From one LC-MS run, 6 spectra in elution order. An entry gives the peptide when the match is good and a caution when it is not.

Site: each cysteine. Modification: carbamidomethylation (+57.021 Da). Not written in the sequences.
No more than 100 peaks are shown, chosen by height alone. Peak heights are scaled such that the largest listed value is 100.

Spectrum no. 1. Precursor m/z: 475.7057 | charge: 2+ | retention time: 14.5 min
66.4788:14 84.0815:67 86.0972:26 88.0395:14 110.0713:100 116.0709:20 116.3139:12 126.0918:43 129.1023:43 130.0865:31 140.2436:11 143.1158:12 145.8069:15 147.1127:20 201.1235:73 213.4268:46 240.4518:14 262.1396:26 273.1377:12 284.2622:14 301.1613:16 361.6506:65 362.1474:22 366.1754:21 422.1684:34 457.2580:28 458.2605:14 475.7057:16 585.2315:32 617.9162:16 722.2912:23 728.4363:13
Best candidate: DLHYCDK (0.99)
Assigned peaks:
y(1) +K: 147.1127
y(2) +D: 262.1396
y(3) +C: 422.1684
y(4) +Y: 585.2315
y(5) +H: 722.2912
y(5) 2+: 361.6506
b(3) +DLH: 366.1754
y(1)-H2O: 129.1023
y(1)-NH3: 130.0865
a(1): 88.0395
a(2): 201.1235
precursor 2+: 475.7057
Imm-K-NH3: 84.0815
Imm-L/I: 86.0972
Imm-H: 110.0713

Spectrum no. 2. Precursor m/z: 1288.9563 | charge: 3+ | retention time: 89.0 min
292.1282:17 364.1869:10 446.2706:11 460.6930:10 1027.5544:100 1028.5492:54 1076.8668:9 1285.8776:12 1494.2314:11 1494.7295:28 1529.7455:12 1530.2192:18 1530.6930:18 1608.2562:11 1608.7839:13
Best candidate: SLYQSAGVAPESFEYIEAHGTGTK[+43.0058]VGDPQELNGITR (0.25)
Assigned peaks:
y(4): 446.2706
y(9): 1027.5544
y(27) 2+: 1494.7295
y(28) 2+ +A: 1530.2192
y(30) 2+ +GV: 1608.2562
b(3) +SLY: 364.1869
internal-YQ: 292.1282
y(9) 13C: 1028.5492

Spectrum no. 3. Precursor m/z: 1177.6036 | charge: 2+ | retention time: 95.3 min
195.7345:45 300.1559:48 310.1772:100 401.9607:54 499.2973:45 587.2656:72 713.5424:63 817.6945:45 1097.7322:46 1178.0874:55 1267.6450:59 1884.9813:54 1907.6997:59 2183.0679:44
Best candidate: SAEK[+42.0106]EISLWFKPEELVDYK via the M+1 peak (0.60)
Assigned peaks:
y(2) +YK: 310.1772
y(10): 1267.6450
b(5): 587.2656

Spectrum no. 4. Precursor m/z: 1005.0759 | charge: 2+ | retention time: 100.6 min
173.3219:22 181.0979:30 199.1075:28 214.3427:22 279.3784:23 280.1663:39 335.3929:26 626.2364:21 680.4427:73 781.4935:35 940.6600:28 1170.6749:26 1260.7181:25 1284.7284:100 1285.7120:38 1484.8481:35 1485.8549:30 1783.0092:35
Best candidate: VQPTVSLGGFEITPPVVLR (0.90)
Assigned peaks:
y(6): 680.4427
y(7) +T: 781.4935
y(10) +FEI: 1170.6749
y(12) +GG: 1284.7284
y(14) +SL: 1484.8481
internal-PT-H2O: 181.0979
internal-PT: 199.1075
y(14) 13C: 1485.8549

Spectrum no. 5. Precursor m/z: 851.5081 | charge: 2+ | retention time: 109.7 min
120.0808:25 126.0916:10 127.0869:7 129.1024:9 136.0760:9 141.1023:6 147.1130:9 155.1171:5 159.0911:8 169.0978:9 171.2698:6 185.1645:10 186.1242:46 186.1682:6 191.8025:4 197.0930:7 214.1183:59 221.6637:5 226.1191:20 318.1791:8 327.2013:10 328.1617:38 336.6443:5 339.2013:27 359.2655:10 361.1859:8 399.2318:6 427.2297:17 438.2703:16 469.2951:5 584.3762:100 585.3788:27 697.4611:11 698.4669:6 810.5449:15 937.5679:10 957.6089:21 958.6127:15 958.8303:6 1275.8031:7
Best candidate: NVNVFK[+42.0106]FIIPQIVK via the M+1 peak (0.99)
Assigned peaks:
y(1) +K: 147.1130
y(3) +IV: 359.2655
y(5) +PQ: 584.3762
y(6) +I: 697.4611
y(7) +I: 810.5449
y(8) +F: 957.6089
b(2) +NV: 214.1183
b(3) +N: 328.1617
b(4) +V: 427.2297
y(1)-H2O: 129.1024
b(2)-NH3: 197.0930
a(2): 186.1242
a(4): 399.2318
internal-PQ: 226.1191
internal-FK[+42.0106]: 318.1791
internal-IPQ: 339.2013
internal-NVF: 361.1859
internal-PQIV: 438.2703
Imm-F: 120.0808
Imm-K(ac)-NH3: 126.0916
y(5) 13C: 585.3788
y(6) 13C: 698.4669
y(8) 13C: 958.6127

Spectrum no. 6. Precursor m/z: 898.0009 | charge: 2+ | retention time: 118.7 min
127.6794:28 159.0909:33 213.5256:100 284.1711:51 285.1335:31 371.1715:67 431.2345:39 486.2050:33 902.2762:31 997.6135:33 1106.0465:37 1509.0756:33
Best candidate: CPLDQAIGLLVAIFHK (0.90)
Assigned peaks:
y(2) +HK: 284.1711
y(3) +F: 431.2345
y(9): 997.6135
b(3) +CPL: 371.1715
b(4) +D: 486.2050
internal-FH: 285.1335

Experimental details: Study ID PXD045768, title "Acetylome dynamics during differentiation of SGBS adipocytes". The sample is from Homo sapiens. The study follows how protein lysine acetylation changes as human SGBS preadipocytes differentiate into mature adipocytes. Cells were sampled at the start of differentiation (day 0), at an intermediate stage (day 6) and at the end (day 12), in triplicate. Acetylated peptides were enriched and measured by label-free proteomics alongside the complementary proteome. Sample conditions: strain: SGBS; material: differentiating adipocytes (cells); treatment: adipogenic differentiation; extract: acetyl-lysine immunoaffinity enriched peptides. Digested with trypsin. The experiment used Q Exactive HF as its mass spectrometer.